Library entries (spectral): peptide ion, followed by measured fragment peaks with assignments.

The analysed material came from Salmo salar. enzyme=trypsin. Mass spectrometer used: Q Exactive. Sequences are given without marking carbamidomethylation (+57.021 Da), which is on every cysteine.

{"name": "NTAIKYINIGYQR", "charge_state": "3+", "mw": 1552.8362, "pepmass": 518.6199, "Mz": [161.074,171.076,175.119,188.103,189.069,201.123,203.118,216.098,248.160,269.124,286.151,299.061,303.176,344.975,359.026,398.148,402.177,404.250,415.037,466.241,473.251,476.287,501.247,506.233,523.262,577.818,590.328,636.346,646.326,647.349,703.350,733.369,748.397,751.396,829.457,847.466,863.473,880.453,1026.535,1154.632], "intensity": [432,117,157,190,496,162,234,201,228,67,96,420,88,84,71,66,160,255,61,206,119,69,144,66,1000,83,158,218,72,552,133,65,948,227,68,361,309,85,356,82], "ann": ["","","y1","a2","","","","b2","","b3-H2O","y2-NH3","","y2","","","","","","","y3","","AIKY internal","","y4-NH3","y4","y9^2+","","y5","","","","y6-NH3","","","","","y7","","y8","y9"]}
How sure: confident, 99%

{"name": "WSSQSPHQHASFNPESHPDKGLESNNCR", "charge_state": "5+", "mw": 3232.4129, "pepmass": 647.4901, "Mz": [156.081,159.092,170.060,216.097,225.098,228.113,229.097,235.119,246.123,257.092,266.125,274.118,326.113,341.181,449.191,539.256,563.235,580.596,636.784,638.346,645.298,650.266,713.829,739.315,757.344,779.308,854.715,870.390,887.065,892.398,916.077,919.412,927.907,949.415,1001.451,1044.467,1077.510,1080.481,1148.514,1289.590], "intensity": [118,1000,371,197,208,102,102,263,99,232,102,100,103,106,128,134,180,259,143,356,708,614,141,120,318,362,151,641,141,131,135,112,134,353,108,215,251,129,131,491], "ann": ["","Imm-W","","SQ internal","y3^2+","","","PH internal","a2","","HQ internal","b2","","PDK internal","y3","y9^2+","y4","y15^3+","y11-NH3^2+","","y11^2+","y5","y12^2+","b13-NH3^2+","y13^2+","y6","","y15^2+","","y7","","","","y8","","y18^2+","y9","","y20^2+","y11"]}
How sure: confident, 99%

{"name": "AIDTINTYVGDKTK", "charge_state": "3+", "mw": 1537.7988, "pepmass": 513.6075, "Mz": [157.134,175.119,185.128,189.086,200.139,203.118,217.082,237.123,248.161,283.140,284.159,301.187,312.154,352.163,354.660,372.224,376.255,400.219,402.196,439.229,504.757,530.295,538.269,548.305,564.245,577.349,647.374,663.316,708.312,749.398,780.439,810.436,852.359,877.455,894.482,895.461,911.483,1007.505,1008.506,1025.528], "intensity": [1000,188,176,137,132,104,195,103,97,78,92,72,173,61,78,74,168,62,67,123,69,64,62,365,80,117,382,102,171,70,235,284,103,97,110,234,203,91,120,271], "ann": ["a2","","b2","DT-CO internal","","","DT internal","","y2","","","","","","","","y3","VGDK internal","GDKT internal","","y9-NH3^2+","y5-H2O","","y5","","","y6","","","","","y7","","","","","y8","","y9-NH3","y9"]}
How sure: confident, 99%

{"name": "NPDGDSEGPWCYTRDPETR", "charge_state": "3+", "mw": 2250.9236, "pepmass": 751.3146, "Mz": [175.119,195.076,210.025,211.010,239.114,276.167,280.093,292.094,310.105,352.199,385.135,451.266,482.149,502.262,599.271,616.312,673.334,677.358,710.827,713.636,740.299,740.834,741.340,769.348,819.508,833.866,834.866,845.378,877.386,935.394,960.387,963.908,979.401,1020.926,1036.434,1165.479,1252.501,1424.573,1539.597,1540.584], "intensity": [184,123,145,275,105,406,63,94,86,70,92,215,37,1000,78,68,108,58,33,78,36,81,105,425,283,79,81,90,220,64,50,265,59,178,211,78,116,120,66,73], "ann": ["y1","b2-NH3","","","","y2","","","b3-NH3","","PDGD internal","","b5-NH3","y4","y9^2+","","","","","","","y11^2+","y11^2+ isotope","y12^2+","","y13^2+","","","y14^2+","","","","","y17^2+","","","","","",""]}
How sure: confident, 99%